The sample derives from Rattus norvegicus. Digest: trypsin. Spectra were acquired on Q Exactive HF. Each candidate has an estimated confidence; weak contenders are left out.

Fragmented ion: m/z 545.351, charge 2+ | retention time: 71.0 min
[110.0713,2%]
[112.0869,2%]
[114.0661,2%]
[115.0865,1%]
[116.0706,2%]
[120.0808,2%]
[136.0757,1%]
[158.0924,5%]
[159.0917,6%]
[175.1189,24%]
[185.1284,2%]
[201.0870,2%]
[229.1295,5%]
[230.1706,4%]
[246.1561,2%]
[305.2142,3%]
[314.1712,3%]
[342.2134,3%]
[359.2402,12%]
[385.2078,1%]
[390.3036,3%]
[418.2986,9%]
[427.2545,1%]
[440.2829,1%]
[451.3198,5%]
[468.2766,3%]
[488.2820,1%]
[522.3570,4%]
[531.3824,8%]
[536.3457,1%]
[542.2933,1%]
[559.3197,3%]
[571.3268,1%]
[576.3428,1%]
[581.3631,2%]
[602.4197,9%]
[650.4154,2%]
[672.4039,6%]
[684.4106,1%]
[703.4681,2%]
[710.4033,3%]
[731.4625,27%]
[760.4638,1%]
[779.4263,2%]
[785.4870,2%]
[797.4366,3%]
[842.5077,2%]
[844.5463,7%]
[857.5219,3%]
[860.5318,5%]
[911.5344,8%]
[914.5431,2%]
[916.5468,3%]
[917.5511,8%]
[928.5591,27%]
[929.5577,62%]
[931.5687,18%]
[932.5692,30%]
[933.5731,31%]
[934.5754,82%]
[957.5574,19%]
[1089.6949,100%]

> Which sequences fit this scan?
[TMTpro]-LIAELAR 0.99

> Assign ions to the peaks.
m/z 112.0869: immonium R-NH3
m/z 158.0924: y_1-NH3
m/z 175.1189: y_1
m/z 229.1295: y_2-NH3
m/z 246.1561: y_2
m/z 305.2142: tag ion
m/z 314.1712: int IAE
m/z 342.2134: y_3-NH3
m/z 359.2402: y_3
m/z 385.2078: int AELA
m/z 390.3036: a_1
m/z 418.2986: b_1
m/z 427.2545: int IAEL
m/z 488.2820: y_4
m/z 531.3824: b_2
m/z 536.3457: p-H2O²⁺
m/z 542.2933: y_5-NH3
m/z 559.3197: y_5
m/z 602.4197: b_3
m/z 672.4039: y_6
m/z 703.4681: a_4
m/z 731.4625: b_4
m/z 844.5463: b_5
m/z 1089.6949: p

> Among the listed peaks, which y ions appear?
y1, y2, y3, y4, y5 and y6.

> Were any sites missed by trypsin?
There are none.

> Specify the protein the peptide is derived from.
SplA/ryanodine receptor domain and SOCS box containing 3 (Mrps34, D4ABM5), residues 40 to 46.